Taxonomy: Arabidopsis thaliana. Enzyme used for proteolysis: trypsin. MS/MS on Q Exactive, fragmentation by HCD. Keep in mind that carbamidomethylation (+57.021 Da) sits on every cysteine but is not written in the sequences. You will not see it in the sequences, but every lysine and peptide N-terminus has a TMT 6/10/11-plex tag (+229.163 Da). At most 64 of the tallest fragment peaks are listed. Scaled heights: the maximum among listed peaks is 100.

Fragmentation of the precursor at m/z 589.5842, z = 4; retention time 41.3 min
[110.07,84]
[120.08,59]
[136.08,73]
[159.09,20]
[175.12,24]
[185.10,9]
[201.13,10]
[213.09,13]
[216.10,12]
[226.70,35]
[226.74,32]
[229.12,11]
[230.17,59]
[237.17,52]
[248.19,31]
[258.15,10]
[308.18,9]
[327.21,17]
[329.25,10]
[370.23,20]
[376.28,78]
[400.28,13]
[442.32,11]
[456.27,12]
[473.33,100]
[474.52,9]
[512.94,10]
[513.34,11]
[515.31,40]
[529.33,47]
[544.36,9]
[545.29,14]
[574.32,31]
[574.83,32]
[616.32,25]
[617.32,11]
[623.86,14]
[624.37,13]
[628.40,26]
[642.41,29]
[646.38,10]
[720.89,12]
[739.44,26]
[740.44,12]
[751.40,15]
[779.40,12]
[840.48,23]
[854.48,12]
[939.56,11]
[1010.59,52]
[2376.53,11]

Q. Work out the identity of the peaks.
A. 376.28 [y1], 473.33 [y2], 237.17 [y2(2+)], 400.28 [b2], 515.31 [b3], 628.40 [b4], 840.48 [b6], 939.56 [b7], 1010.59 [b8], 574.32 [b9(2+)], 623.86 [b10(2+)], 185.10 [internal PD-CO], 201.13 [internal ID-CO], 213.09 [internal PD], 229.12 [internal ID], 308.18 [internal VAH], 327.21 [internal VIN], 110.07 [H immonium], 136.08 [Y immonium], 230.17 [intact tag], 574.83 [b9(2+) isotope], 624.37 [b10(2+) isotope]

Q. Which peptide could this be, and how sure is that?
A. GIDIPDVAHVINYDMPK (99%)

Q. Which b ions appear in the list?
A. b2, b3, b4, b6, b7, b8, b9 and b10.

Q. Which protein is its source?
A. DEAD-box ATP-dependent RNA helicase 21 (RH21, P93008), residues 639 to 655 (shared; other genes: 1).

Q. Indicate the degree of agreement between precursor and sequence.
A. The m/z calculates to 589.5750, so the error is +15.6 ppm.

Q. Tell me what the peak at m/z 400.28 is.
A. The peak at m/z 400.28 is the ion b2, which here means the first 2 residues (GI), charge 1+.